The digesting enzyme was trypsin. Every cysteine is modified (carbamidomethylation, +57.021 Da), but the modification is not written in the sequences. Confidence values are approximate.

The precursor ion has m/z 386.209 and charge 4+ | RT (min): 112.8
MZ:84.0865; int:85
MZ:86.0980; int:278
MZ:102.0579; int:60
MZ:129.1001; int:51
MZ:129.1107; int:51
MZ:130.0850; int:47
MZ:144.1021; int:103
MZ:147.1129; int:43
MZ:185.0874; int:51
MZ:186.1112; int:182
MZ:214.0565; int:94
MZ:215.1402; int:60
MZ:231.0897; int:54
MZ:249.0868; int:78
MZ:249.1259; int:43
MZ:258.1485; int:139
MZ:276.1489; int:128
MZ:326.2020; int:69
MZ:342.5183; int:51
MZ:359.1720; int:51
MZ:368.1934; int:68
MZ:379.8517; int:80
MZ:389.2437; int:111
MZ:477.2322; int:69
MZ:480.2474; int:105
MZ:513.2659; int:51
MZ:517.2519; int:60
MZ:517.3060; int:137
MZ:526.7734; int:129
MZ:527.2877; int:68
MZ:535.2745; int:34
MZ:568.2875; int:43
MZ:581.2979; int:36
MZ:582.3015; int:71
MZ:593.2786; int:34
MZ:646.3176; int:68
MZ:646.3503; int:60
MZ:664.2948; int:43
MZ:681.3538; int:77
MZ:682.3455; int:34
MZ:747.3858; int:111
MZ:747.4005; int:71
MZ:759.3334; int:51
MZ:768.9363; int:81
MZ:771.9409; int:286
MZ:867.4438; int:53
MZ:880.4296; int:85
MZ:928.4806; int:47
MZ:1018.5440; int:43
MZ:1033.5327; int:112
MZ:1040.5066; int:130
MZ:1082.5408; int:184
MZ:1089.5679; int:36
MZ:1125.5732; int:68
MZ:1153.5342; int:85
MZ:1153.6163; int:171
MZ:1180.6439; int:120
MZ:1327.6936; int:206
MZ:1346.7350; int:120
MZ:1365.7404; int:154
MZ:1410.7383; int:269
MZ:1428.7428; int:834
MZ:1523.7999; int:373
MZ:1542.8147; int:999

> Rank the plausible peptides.
1. LTM(ox)KPAHTEGAIEK, probability 99%

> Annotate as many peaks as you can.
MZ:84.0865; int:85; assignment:unassigned
MZ:86.0980; int:278; assignment:Imm-L/I
MZ:102.0579; int:60; assignment:Imm-E
MZ:129.1001; int:51; assignment:y1-18
MZ:129.1107; int:51; assignment:unassigned
MZ:130.0850; int:47; assignment:y1-17
MZ:144.1021; int:103; assignment:unassigned
MZ:147.1129; int:43; assignment:y1
MZ:185.0874; int:51; assignment:unassigned
MZ:186.1112; int:182; assignment:y3-18^2
MZ:214.0565; int:94; assignment:unassigned
MZ:215.1402; int:60; assignment:b2
MZ:231.0897; int:54; assignment:unassigned
MZ:249.0868; int:78; assignment:unassigned
MZ:249.1259; int:43; assignment:unassigned
MZ:258.1485; int:139; assignment:y2-18
MZ:276.1489; int:128; assignment:y2
MZ:326.2020; int:69; assignment:unassigned
MZ:342.5183; int:51; assignment:b9^3
MZ:359.1720; int:51; assignment:unassigned
MZ:368.1934; int:68; assignment:unassigned
MZ:379.8517; int:80; assignment:unassigned
MZ:389.2437; int:111; assignment:y3
MZ:477.2322; int:69; assignment:unassigned
MZ:480.2474; int:105; assignment:unassigned
MZ:513.2659; int:51; assignment:b9^2
MZ:517.2519; int:60; assignment:unassigned
MZ:517.3060; int:137; assignment:y5
MZ:526.7734; int:129; assignment:y10^2
MZ:527.2877; int:68; assignment:unassigned
MZ:535.2745; int:34; assignment:unassigned
MZ:568.2875; int:43; assignment:b11-18^2
MZ:581.2979; int:36; assignment:unassigned
MZ:582.3015; int:71; assignment:y11-17^2
MZ:593.2786; int:34; assignment:internal-PAHTEG
MZ:646.3176; int:68; assignment:unassigned
MZ:646.3503; int:60; assignment:y6
MZ:664.2948; int:43; assignment:unassigned
MZ:681.3538; int:77; assignment:unassigned
MZ:682.3455; int:34; assignment:unassigned
MZ:747.3858; int:111; assignment:y7
MZ:747.4005; int:71; assignment:unassigned
MZ:759.3334; int:51; assignment:unassigned
MZ:768.9363; int:81; assignment:unassigned
MZ:771.9409; int:286; assignment:unassigned
MZ:867.4438; int:53; assignment:y8-17
MZ:880.4296; int:85; assignment:unassigned
MZ:928.4806; int:47; assignment:unassigned
MZ:1018.5440; int:43; assignment:b10-64
MZ:1033.5327; int:112; assignment:unassigned
MZ:1040.5066; int:130; assignment:unassigned
MZ:1082.5408; int:184; assignment:b10
MZ:1089.5679; int:36; assignment:b11-64
MZ:1125.5732; int:68; assignment:a11
MZ:1153.5342; int:85; assignment:b11
MZ:1153.6163; int:171; assignment:unassigned
MZ:1180.6439; int:120; assignment:y11
MZ:1327.6936; int:206; assignment:y12
MZ:1346.7350; int:120; assignment:unassigned
MZ:1365.7404; int:154; assignment:unassigned
MZ:1410.7383; int:269; assignment:y13-18
MZ:1428.7428; int:834; assignment:y13
MZ:1523.7999; int:373; assignment:unassigned
MZ:1542.8147; int:999; assignment:unassigned

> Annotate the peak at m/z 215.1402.
The ion at m/z 215.1402 is b2, corresponding to the first 2 residues (LT), charge 1+.

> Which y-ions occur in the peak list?
y1, y2, y3, y5, y6, y7, y10, y11, y12 and y13.

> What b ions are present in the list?
b2, b9, b10 and b11.

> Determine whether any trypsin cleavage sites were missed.
None present.